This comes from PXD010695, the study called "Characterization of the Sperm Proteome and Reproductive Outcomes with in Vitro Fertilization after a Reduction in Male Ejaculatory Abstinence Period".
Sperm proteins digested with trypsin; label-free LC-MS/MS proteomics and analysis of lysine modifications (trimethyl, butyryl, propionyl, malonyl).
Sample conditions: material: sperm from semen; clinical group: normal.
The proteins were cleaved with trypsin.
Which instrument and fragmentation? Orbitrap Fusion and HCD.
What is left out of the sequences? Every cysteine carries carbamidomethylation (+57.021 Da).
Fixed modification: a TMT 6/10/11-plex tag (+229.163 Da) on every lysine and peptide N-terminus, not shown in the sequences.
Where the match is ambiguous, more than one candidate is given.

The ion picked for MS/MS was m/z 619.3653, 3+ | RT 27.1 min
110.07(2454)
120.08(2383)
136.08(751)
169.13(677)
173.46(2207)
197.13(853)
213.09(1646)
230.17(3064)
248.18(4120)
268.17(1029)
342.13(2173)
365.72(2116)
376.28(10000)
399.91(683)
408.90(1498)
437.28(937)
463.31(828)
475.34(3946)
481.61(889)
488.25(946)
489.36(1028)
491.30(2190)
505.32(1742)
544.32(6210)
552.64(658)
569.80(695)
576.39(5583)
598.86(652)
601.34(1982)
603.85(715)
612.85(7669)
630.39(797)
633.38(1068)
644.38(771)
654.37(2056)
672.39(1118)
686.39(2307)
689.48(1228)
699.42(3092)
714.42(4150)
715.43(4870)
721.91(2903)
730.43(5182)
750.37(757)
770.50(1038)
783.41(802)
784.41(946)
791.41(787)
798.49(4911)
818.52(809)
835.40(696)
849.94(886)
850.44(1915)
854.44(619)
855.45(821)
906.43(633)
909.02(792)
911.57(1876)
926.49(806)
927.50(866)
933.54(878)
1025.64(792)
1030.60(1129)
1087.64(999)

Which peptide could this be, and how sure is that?
LELGGVINTPQEK
Estimated confidence: near certain
Other candidates: n/a

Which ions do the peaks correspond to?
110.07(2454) [unknown]
120.08(2383) [unknown]
136.08(751) [unknown]
169.13(677) [unknown]
173.46(2207) [unknown]
197.13(853) [unknown]
213.09(1646) [unknown]
230.17(3064) [whole tag]
248.18(4120) [unknown]
268.17(1029) [unknown]
342.13(2173) [unknown]
365.72(2116) [y4++]
376.28(10000) [y1]
399.91(683) [unknown]
408.90(1498) [unknown]
437.28(937) [unknown]
463.31(828) [unknown]
475.34(3946) [unknown]
481.61(889) [unknown]
488.25(946) [unknown]
489.36(1028) [unknown]
491.30(2190) [unknown]
505.32(1742) [y2]
544.32(6210) [unknown]
552.64(658) [unknown]
569.80(695) [unknown]
576.39(5583) [unknown]
598.86(652) [unknown]
601.34(1982) [unknown]
603.85(715) [unknown]
612.85(7669) [unknown]
630.39(797) [unknown]
633.38(1068) [y3]
644.38(771) [unknown]
654.37(2056) [unknown]
672.39(1118) [unknown]
686.39(2307) [unknown]
689.48(1228) [unknown]
699.42(3092) [b5]
714.42(4150) [unknown]
715.43(4870) [unknown]
721.91(2903) [unknown]
730.43(5182) [y4]
750.37(757) [unknown]
770.50(1038) [a6]
783.41(802) [unknown]
784.41(946) [unknown]
791.41(787) [unknown]
798.49(4911) [b6]
818.52(809) [unknown]
835.40(696) [unknown]
849.94(886) [unknown]
850.44(1915) [unknown]
854.44(619) [unknown]
855.45(821) [unknown]
906.43(633) [unknown]
909.02(792) [unknown]
911.57(1876) [b7]
926.49(806) [unknown]
927.50(866) [unknown]
933.54(878) [unknown]
1025.64(792) [unknown]
1030.60(1129) [unknown]
1087.64(999) [unknown]

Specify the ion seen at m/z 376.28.
m/z 376.28 is identified as y1, representing the last residue (K), charge 1+.

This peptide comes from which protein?
BBSome complex member BBS7 (BBS7, Q8IWZ6), residues 69 to 81.

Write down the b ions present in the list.
b5, b6 and b7.